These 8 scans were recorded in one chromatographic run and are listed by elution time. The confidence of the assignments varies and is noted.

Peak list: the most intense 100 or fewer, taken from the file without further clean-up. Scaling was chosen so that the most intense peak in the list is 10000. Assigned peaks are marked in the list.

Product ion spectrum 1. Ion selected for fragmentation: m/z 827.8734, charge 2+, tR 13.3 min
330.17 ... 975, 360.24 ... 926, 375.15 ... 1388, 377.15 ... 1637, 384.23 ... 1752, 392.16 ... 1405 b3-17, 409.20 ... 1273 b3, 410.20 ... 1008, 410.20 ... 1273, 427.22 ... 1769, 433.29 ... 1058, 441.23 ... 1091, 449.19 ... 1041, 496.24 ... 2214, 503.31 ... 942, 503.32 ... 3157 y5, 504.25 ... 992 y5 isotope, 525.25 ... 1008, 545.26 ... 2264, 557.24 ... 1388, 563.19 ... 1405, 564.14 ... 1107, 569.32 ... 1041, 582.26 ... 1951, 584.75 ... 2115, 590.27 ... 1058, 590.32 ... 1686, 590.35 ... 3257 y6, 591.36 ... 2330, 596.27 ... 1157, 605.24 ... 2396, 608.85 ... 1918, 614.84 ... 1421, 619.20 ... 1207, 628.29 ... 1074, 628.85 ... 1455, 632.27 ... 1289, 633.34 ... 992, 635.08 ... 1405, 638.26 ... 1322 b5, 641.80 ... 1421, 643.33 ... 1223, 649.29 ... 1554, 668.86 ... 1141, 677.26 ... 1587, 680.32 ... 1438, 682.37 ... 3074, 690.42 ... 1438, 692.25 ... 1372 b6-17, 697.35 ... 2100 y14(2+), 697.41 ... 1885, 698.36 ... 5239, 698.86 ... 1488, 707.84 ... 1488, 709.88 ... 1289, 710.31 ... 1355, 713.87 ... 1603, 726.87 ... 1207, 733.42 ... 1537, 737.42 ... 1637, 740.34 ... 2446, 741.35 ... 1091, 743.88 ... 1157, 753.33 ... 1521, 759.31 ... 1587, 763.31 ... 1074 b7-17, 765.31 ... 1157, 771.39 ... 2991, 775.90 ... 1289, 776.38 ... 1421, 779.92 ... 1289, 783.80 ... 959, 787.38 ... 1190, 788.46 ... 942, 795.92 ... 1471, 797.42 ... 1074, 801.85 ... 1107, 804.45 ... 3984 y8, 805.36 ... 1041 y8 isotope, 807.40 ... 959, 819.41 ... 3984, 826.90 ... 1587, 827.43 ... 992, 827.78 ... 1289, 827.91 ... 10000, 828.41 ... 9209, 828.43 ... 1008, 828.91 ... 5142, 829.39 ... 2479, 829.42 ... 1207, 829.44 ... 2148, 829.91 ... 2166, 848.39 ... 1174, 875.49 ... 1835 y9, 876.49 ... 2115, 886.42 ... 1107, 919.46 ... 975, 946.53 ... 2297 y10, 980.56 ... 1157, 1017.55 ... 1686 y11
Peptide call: NFM[+15.9949]NDAAADVSAVDAK
ID confidence: 80%
Measured neutral mass: 1653.732 Da

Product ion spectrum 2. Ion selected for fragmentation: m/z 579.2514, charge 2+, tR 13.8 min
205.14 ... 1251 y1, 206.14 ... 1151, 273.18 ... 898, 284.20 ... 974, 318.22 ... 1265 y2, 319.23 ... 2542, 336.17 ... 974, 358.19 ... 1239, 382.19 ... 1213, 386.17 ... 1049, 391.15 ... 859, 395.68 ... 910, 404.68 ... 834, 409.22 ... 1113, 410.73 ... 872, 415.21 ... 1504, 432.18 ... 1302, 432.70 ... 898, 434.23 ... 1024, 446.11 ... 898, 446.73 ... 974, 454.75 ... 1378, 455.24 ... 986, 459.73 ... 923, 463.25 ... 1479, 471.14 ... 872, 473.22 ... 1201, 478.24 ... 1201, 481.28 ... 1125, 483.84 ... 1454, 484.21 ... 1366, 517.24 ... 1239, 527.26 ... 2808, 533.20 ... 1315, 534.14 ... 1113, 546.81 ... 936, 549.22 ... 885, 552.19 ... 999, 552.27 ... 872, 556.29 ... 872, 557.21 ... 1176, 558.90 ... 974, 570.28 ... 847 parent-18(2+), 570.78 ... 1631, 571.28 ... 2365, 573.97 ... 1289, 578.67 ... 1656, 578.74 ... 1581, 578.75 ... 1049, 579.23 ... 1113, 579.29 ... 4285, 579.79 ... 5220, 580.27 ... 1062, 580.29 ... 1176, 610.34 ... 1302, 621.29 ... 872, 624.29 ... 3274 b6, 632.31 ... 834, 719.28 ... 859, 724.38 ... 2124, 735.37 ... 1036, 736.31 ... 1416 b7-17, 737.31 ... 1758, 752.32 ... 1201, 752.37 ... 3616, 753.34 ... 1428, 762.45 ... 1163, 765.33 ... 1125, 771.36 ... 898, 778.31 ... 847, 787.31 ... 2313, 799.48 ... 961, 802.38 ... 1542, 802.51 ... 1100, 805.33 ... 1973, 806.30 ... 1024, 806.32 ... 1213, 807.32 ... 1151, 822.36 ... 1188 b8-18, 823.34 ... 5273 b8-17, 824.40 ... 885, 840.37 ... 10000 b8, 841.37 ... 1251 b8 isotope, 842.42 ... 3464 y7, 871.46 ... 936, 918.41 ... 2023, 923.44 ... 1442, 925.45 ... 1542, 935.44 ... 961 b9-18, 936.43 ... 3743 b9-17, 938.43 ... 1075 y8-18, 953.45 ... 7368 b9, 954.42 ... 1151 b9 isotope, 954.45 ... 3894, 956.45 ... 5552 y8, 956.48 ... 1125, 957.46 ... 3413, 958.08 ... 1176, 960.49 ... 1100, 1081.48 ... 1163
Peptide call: SNNGNHESLW
ID confidence: 99%
Chemical formula: C48H68N16O18 | Calculated monoisotopic mass: 1156.4897 Da | From protein: Ribonuclease T2-like (RNY1, Q02933) | Measured neutral mass: 1156.488 Da

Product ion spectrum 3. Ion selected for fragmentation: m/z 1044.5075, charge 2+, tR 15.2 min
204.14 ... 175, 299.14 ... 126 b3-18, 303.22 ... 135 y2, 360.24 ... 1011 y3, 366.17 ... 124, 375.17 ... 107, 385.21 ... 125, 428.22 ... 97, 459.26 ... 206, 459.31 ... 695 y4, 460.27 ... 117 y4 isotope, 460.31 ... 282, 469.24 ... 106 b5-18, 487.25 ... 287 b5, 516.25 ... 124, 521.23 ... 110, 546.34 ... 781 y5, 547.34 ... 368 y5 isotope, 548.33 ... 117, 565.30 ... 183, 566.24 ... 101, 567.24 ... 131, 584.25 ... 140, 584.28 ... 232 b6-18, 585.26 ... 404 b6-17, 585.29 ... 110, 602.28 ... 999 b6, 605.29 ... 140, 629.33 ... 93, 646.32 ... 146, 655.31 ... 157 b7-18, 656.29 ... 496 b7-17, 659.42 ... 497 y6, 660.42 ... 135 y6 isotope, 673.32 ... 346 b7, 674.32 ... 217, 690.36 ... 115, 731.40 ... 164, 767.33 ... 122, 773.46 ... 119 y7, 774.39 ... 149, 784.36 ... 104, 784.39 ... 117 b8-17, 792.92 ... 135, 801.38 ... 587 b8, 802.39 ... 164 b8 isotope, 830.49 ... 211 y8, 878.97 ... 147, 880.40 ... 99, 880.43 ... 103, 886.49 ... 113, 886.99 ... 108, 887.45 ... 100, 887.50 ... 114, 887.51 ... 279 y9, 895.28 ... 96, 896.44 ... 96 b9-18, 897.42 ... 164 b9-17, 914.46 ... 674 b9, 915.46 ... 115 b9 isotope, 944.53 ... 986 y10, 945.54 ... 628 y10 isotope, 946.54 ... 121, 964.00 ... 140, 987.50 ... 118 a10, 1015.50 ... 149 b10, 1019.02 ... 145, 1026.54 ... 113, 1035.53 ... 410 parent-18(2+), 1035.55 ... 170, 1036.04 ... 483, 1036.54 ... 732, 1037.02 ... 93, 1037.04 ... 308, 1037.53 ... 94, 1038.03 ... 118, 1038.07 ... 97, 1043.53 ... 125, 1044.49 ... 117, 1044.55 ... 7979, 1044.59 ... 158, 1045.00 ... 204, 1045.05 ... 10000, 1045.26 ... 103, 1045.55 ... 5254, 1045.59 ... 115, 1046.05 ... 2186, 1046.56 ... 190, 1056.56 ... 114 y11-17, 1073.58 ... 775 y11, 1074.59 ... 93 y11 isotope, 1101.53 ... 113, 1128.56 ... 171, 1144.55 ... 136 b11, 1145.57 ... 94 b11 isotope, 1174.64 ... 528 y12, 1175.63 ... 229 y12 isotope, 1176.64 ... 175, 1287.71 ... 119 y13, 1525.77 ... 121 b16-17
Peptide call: SNDGLDAQLTEGGGNLSVGQR
ID confidence: 90%
Chemical formula: C83H138N28O35 | Calculated monoisotopic mass: 2086.9879 Da | From protein: Metal resistance protein YCF1 (YCF1, P39109) | Measured neutral mass: 2087.000 Da

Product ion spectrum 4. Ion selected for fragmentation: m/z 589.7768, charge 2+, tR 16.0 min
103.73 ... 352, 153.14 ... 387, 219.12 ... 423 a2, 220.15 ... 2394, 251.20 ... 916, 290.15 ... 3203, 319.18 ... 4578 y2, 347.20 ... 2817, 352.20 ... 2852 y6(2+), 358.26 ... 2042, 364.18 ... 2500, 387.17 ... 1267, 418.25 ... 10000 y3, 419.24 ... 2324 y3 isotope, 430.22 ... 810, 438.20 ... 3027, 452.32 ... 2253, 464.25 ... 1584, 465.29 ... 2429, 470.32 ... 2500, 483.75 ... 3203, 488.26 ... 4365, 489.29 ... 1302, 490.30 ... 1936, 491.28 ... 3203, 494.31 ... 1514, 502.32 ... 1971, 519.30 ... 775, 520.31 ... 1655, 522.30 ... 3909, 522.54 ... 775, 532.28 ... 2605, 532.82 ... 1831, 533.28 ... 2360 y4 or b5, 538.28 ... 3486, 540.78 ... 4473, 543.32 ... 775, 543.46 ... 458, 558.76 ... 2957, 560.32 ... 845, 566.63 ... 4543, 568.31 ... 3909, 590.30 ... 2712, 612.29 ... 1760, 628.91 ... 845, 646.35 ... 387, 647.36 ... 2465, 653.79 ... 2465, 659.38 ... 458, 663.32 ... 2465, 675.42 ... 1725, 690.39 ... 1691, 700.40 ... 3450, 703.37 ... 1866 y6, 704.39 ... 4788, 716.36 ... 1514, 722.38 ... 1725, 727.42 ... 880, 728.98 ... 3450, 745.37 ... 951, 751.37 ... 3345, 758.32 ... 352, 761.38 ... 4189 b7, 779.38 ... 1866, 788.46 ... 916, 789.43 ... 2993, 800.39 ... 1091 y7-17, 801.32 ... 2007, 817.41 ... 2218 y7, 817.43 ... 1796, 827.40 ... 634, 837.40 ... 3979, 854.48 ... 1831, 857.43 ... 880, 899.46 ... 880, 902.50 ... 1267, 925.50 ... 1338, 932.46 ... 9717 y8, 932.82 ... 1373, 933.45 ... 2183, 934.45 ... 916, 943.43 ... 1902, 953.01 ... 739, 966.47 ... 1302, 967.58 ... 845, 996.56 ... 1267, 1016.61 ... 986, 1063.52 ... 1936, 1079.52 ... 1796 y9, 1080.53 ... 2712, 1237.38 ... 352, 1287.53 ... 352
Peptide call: VFDNGIDVHY
ID confidence: 99%
Chemical formula: C54H75N13O17 | Calculated monoisotopic mass: 1177.5404 Da | From protein: Probable metabolite transport protein YDR387C (YDR387C, Q04162) | Measured neutral mass: 1177.539 Da

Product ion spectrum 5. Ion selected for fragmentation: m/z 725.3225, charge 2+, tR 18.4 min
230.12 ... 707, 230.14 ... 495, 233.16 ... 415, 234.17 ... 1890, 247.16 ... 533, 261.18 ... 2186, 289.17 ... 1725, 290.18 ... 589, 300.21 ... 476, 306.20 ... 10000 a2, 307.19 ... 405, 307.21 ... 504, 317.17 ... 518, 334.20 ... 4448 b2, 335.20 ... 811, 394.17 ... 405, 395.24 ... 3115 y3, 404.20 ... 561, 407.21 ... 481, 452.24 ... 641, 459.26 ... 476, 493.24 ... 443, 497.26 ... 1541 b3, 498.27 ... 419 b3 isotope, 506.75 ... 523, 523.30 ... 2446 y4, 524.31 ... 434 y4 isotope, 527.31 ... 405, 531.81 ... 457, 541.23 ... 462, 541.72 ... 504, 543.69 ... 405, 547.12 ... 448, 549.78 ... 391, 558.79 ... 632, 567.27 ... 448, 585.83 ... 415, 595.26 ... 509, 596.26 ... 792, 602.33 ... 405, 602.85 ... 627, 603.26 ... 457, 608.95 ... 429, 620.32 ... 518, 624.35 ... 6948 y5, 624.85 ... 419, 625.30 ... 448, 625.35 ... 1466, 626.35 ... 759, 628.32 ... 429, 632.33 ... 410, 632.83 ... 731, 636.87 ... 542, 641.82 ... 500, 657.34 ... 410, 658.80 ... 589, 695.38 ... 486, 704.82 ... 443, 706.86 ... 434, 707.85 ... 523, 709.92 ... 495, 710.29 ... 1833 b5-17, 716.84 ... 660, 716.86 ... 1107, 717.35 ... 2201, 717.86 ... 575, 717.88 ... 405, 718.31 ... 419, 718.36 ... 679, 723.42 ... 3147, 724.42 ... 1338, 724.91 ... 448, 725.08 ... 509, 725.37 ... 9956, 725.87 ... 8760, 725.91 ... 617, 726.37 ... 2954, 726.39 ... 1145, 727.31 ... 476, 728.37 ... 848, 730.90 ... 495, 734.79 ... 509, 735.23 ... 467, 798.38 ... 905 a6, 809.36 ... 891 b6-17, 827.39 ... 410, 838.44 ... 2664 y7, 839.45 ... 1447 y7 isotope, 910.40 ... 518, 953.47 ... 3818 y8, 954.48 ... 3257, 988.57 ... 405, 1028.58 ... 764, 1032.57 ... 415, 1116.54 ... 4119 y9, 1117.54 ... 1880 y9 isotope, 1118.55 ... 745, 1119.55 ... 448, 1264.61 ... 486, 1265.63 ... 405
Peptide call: WFYDDVTQYGR
ID confidence: 99%
Chemical formula: C68H88N16O20 | Calculated monoisotopic mass: 1448.6361 Da | From protein: ATP-dependent bile acid permease (YBT1, P32386) | Measured neutral mass: 1448.630 Da

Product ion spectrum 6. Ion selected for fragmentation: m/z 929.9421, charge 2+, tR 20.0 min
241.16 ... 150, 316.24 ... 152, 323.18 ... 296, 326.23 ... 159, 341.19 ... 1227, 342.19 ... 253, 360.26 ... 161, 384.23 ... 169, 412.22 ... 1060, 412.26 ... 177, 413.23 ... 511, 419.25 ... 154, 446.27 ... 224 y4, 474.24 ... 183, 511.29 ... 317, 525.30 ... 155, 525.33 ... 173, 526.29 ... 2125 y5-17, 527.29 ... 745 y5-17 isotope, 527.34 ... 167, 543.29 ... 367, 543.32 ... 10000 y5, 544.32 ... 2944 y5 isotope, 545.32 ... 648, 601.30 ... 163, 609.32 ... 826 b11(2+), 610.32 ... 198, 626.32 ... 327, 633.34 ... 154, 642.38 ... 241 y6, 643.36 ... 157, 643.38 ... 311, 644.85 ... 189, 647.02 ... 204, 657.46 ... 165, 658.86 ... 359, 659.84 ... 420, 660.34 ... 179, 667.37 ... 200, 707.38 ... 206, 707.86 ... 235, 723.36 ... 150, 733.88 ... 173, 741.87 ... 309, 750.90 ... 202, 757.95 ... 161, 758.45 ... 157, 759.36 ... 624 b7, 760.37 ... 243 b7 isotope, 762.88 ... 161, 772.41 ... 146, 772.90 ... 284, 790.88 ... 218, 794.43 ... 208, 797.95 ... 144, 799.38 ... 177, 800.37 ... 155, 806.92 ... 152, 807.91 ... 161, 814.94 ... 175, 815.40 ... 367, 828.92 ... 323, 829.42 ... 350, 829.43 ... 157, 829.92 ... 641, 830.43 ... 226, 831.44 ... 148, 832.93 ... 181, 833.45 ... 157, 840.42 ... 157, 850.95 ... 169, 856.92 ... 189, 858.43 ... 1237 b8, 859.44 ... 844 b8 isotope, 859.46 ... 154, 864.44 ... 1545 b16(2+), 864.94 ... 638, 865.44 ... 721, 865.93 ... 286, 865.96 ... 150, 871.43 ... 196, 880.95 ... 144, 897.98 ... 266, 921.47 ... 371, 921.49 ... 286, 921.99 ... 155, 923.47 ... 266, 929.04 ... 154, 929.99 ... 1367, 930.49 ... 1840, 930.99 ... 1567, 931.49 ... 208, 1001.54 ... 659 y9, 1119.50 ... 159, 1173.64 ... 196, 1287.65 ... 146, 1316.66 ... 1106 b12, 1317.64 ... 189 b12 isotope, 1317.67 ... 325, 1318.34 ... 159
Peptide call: VFNGGHM[+15.9949]VPFDVPENAL
ID confidence: 99%
Chemical formula: C84H123N21O25S | Calculated monoisotopic mass: 1857.8720 Da | From protein: Carboxypeptidase Y (PRC1, P00729) | Measured neutral mass: 1857.870 Da

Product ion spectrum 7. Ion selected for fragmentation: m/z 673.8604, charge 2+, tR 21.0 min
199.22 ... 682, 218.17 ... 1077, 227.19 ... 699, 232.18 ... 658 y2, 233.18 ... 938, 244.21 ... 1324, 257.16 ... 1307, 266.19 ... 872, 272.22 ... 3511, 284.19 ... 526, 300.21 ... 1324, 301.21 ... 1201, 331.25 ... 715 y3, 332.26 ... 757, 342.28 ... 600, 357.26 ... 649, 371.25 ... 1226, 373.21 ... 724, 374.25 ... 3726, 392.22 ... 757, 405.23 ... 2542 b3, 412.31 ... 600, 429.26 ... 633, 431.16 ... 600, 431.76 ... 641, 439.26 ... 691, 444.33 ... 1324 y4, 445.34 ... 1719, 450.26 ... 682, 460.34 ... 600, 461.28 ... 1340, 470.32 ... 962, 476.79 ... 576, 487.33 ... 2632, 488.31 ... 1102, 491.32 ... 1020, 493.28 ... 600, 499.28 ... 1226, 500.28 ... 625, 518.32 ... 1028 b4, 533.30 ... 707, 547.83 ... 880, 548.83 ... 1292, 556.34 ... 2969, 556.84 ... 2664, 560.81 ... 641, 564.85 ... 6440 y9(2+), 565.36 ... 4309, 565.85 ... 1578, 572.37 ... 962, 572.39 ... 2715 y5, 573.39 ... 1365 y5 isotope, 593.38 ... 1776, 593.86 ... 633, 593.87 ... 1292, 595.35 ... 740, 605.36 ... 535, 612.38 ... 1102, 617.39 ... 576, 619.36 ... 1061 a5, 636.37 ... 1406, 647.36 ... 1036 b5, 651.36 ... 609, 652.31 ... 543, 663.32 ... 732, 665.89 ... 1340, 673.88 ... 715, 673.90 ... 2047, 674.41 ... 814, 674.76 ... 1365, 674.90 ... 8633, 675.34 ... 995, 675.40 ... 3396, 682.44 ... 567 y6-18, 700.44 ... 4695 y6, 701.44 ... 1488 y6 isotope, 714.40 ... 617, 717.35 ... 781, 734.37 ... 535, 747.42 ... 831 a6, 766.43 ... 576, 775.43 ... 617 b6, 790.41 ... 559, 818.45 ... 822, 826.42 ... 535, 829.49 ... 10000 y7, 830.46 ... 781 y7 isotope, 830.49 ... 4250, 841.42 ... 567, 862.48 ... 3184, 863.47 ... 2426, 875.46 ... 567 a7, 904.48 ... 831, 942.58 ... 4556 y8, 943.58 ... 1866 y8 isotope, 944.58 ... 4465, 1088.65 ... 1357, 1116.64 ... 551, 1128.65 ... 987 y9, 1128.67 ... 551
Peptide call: FAWLEQQLVGR
ID confidence: 99%
Chemical formula: C63H95N17O16 | Calculated monoisotopic mass: 1345.7143 Da | From protein: Putative Xaa-Pro aminopeptidase FRA1 (FRA1, Q07825) | Measured neutral mass: 1345.706 Da

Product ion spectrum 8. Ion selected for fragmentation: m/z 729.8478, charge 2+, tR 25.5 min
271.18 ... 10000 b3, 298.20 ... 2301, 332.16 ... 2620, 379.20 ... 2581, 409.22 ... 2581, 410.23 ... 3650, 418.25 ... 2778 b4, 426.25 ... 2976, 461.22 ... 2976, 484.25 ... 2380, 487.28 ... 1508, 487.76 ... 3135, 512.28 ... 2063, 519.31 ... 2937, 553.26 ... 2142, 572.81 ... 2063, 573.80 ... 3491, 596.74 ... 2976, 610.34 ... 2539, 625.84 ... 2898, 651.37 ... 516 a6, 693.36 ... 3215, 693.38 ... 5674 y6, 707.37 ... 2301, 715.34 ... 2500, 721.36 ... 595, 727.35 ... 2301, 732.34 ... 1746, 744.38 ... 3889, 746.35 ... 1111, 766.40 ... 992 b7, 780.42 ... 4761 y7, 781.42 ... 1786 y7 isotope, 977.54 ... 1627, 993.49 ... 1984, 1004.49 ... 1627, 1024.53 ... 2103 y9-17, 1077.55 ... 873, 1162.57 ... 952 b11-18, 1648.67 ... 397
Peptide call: NGVFFNSPETSLF
ID confidence: 70%
Measured neutral mass: 1457.681 Da

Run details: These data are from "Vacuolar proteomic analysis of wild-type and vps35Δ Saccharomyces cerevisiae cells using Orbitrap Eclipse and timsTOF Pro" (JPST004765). This one is from Saccharomyces cerevisiae. Recorded for this sample: strain: BY4741; material: isolated vacuoles; genotype: wild type; time: stationary phase. Digestion of the proteins employed trypsin. Fragment m/z values are accurate only to about 0.5.